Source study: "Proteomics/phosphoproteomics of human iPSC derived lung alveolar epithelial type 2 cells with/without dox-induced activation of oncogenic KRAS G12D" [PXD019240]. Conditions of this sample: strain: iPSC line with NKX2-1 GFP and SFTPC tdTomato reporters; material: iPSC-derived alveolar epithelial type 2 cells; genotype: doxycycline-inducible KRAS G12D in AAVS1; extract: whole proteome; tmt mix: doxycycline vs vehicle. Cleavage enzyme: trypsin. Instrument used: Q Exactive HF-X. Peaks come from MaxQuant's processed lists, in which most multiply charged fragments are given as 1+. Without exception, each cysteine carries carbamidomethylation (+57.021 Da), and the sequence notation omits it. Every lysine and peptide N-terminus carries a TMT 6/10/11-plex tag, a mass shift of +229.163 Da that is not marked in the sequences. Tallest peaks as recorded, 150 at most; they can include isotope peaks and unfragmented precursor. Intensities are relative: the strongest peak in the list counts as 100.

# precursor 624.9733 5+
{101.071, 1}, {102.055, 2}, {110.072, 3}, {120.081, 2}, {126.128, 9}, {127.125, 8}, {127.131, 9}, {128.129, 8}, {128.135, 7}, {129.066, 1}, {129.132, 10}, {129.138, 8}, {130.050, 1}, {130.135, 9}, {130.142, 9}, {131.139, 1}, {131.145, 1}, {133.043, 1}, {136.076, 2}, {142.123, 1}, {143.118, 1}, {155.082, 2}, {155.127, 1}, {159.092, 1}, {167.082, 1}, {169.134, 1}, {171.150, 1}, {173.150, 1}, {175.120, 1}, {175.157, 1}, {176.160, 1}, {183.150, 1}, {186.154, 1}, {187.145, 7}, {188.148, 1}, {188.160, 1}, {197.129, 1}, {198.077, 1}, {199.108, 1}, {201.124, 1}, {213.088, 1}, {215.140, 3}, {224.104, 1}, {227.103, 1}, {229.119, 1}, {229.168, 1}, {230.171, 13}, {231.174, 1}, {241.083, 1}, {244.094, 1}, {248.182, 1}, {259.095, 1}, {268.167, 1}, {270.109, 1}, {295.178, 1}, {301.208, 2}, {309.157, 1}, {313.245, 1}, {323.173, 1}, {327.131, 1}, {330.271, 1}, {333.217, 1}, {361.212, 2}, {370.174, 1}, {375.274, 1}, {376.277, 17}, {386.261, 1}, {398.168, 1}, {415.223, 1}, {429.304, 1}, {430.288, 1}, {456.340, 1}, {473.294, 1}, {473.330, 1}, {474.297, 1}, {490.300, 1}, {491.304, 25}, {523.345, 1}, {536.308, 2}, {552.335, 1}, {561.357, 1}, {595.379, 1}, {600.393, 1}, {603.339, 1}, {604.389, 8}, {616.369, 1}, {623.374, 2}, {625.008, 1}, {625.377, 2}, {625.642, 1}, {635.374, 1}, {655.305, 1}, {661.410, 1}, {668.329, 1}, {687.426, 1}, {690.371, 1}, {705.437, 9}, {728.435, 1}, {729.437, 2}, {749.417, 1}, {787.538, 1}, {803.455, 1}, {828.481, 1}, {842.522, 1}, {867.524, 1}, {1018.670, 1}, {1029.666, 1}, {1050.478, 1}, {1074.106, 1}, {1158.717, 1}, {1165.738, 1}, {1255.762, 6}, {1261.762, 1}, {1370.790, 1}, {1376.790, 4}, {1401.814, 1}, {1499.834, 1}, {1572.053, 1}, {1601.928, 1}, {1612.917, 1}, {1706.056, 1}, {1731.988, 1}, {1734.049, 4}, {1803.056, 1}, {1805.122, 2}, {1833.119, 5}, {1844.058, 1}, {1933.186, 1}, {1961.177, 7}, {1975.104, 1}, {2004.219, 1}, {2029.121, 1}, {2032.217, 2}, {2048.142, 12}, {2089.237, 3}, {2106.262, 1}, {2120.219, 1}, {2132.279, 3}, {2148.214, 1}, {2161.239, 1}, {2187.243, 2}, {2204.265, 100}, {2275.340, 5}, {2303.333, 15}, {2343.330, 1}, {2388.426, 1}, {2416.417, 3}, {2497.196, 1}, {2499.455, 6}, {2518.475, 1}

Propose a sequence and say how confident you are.
MIESLTKDKVQAGDVITIDK
Confidence: very strong, 99%

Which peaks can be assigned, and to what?
2204.27 → b14
491.30 → y2
376.28 → y1
2303.33 → b15
230.17 → intact tag
129.13 → reporter ion
127.13 → reporter ion
130.14 → reporter ion
126.13 → reporter ion
130.14 → reporter ion
705.44 → y4
128.13 → reporter ion
604.39 → y3
129.14 → reporter ion
127.13 → reporter ion
187.15 → internal LT-28
1961.18 → b11
128.14 → reporter ion
2499.46 → b17-18
2275.34 → a15
1833.12 → b10
1376.79 → b8
1734.05 → b9
2416.42 → b16
2089.24 → b13
215.14 → internal LT
2187.24 → b14-17
2032.22 → b12
102.06 → imm E
361.21 → b1
1805.12 → a10
101.07 → imm Q
1933.19 → a11
603.34 → b3
690.37 → b4
474.30 → b2
2388.43 → a16
231.17 → intact tag iso1
197.13 → internal LT-18
229.12 → internal ID
2004.22 → a12
333.22 → a1
201.12 → internal SL
1706.06 → a9
188.15 → internal LT-28 iso1
131.14 → reporter ion
687.43 → y4-18
1261.76 → b7
473.29 → y2-18
244.09 → internal AGD
129.07 → internal AG
867.52 → b9(2+)
131.15 → reporter ion
803.46 → b5

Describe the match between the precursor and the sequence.
With a calculated m/z of 624.9730, the error comes to +0.4 ppm.

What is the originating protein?
RuvB-like 2 (RUVBL2, Q9Y230), residues 178 to 197.